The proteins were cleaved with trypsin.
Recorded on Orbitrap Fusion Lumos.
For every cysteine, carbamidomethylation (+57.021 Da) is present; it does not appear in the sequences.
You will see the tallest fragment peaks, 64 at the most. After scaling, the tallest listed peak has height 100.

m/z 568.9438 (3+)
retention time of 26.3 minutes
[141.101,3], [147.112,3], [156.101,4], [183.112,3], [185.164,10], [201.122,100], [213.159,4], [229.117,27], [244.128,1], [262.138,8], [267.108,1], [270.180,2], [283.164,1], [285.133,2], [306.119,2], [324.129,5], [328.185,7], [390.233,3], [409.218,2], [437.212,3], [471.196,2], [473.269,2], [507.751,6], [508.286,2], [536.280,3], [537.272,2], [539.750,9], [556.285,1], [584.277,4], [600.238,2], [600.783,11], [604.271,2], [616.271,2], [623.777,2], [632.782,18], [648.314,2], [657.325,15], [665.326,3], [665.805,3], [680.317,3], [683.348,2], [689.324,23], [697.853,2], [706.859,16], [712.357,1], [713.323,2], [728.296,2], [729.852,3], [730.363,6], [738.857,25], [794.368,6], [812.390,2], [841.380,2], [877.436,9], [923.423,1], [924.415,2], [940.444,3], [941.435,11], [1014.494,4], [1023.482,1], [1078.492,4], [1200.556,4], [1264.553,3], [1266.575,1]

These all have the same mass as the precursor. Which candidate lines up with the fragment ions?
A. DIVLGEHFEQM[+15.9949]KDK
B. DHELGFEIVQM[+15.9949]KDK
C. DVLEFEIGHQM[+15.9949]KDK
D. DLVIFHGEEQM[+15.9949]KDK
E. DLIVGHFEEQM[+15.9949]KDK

A, i.e. DIVLGEHFEQM[+15.9949]KDK.

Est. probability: 99%
Matched peaks:
y1	147.11
IV-CO internal	185.16
a2	201.12
IV internal	213.16
b2	229.12
y2-H2O	244.13
y2	262.14
EH internal	267.11
VLG internal	270.18
HF internal	285.13
GEH-H2O internal	306.12
GEH internal	324.13
b3	328.19
y3	390.23
LGEH internal	437.21
GEHF internal	471.20
y4-CH4SO	473.27
y8-CH4SO²⁺	507.75
y4	537.27
y8²⁺	539.75
y10-CH4SO²⁺	600.78
y9²⁺	604.27
y10-H2O²⁺	623.78
y10²⁺	632.78
y11-CH4SO²⁺	657.33
y5	665.33
y11-H2O²⁺	680.32
y11²⁺	689.32
y12-CH4SO²⁺	706.86
y12-H2O²⁺	729.85
y12²⁺	738.86
y6	794.37
y7-CH4SO	877.44
y7-H2O	923.42
y7-NH3	924.42
y7	941.44
y8-CH4SO	1014.49
y8	1078.49
y10-CH4SO	1200.56
y10	1264.55